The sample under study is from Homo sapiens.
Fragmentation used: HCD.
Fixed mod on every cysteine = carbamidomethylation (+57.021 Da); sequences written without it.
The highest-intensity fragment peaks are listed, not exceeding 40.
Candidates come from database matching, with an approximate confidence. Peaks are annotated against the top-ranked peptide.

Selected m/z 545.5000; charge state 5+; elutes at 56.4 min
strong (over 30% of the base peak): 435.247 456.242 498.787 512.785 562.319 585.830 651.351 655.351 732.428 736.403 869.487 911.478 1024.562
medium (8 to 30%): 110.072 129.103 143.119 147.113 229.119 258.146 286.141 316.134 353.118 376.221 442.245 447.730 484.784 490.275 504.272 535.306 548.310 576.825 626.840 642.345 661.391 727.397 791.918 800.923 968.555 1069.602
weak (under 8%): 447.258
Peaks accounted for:
147.113 y1
376.221 y3
447.258 y4
548.310 y5
661.391 y6
732.428 y7
869.487 y8
435.247 y8²⁺
968.555 y9
484.784 y9²⁺
1069.602 y10
535.306 y10²⁺
585.830 y11²⁺
651.351 y12²⁺
736.403 y14²⁺
800.923 y15²⁺
911.478 b8
456.242 b8²⁺
1024.562 b9
512.785 b9²⁺
562.319 b10²⁺
626.840 b11²⁺
655.351 b12²⁺
129.103 y1-H2O
258.146 y2-NH3
576.825 y11-H2O²⁺
642.345 y12-H2O²⁺
727.397 y14-H2O²⁺
791.918 y15-H2O²⁺
447.730 b8-NH3²⁺
504.272 b9-NH3²⁺
229.119 int. VE
286.141 int. VEG
110.072 H immonium
Rank 1: KVIHDNFGIVEGLMTTVHAITATQK (0.90)
Modifications: none; Molecular formula: C121H199N33O36S; Share of listed intensity explained: 91%; Protein: Glyceraldehyde-3-phosphate dehydrogenase (GAPDH, P04406); Protein's organism: Homo sapiens; Order not fixed by the main ion series: K1-G8, T23-Q24